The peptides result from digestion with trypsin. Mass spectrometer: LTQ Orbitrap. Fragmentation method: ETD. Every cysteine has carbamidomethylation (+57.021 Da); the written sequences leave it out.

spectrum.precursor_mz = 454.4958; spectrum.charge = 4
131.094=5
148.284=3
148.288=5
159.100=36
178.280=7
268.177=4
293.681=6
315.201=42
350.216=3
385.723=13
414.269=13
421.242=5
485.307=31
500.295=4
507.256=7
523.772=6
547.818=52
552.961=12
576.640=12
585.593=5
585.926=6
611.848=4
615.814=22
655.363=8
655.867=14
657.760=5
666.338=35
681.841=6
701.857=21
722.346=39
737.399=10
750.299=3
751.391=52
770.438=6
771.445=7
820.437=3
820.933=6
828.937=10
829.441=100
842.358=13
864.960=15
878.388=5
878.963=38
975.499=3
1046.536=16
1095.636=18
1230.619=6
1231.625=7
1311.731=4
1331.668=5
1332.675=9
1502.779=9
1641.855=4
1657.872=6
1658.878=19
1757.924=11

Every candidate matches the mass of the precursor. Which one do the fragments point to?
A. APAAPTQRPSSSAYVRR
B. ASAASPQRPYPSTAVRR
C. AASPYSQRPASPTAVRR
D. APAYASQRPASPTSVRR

The answer is C, AASPYSQRPASPTAVRR. Count the c and z ions that match: 8 for A, 19 for B, 27 for C and 8 for D.

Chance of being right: 0.99
Fragment assignments:
159.100 → z1
315.201 → z2
414.269 → z3
485.307 → z4
293.681 → z5^2
770.438 → z7
385.723 → z7^2
421.242 → z8^2
547.818 → z10^2
611.848 → z11^2
655.363 → z12^2
828.937 → z15^2
552.961 → z15^3
576.640 → z16^3
507.256 → c5
722.346 → c7
975.499 → c9
1046.536 → c10
523.772 → c10^2
1230.619 → c12
615.814 → c12^2
1331.668 → c13
666.338 → c13^2
701.857 → c14^2
751.391 → c15^2
1657.872 → c16
829.441 → c16^2
771.445 → z7+H
1095.636 → z10+H
1231.625 → c12+i